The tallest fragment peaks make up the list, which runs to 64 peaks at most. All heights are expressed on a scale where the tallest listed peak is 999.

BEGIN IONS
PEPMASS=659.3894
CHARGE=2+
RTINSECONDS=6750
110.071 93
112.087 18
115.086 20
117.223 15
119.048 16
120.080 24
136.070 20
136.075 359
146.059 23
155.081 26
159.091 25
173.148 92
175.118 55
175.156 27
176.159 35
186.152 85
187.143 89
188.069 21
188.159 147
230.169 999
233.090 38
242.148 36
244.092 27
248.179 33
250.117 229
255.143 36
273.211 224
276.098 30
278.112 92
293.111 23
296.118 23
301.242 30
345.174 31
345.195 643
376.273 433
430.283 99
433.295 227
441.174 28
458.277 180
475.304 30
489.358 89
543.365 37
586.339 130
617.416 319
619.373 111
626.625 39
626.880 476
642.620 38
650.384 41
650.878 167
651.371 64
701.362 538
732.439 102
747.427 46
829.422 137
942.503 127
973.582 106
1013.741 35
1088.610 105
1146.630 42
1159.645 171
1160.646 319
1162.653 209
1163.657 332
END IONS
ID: (tmt)-DLQDQLK(tmt)
Assignment confidence: 0.98
Modified residues: a TMT 6/10/11-plex tag on the N-terminus and a TMT 6/10/11-plex tag on K7 | Formula: C52[13C]8H102N12[15N]2O18 | Share of listed intensity explained: 49% | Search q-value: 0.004 | Order not fixed by the main ion series: none
Assigned peaks: [(230.169, "whole tag"), (345.195, "b1"), (701.362, "b4"), (376.273, "y1"), (617.416, "y3"), (458.277, "b2"), (650.878, "parent-NH3++"), (829.422, "b5"), (586.339, "b3"), (942.503, "b6"), (973.582, "y6"), (732.439, "y4"), (430.283, "a2"), (489.358, "y2"), (650.384, "parent-H2O++")]

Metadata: The study covers Mus musculus and Rattus norvegicus. The proteins underwent trypsin digestion. The peptides were measured on Q Exactive HF.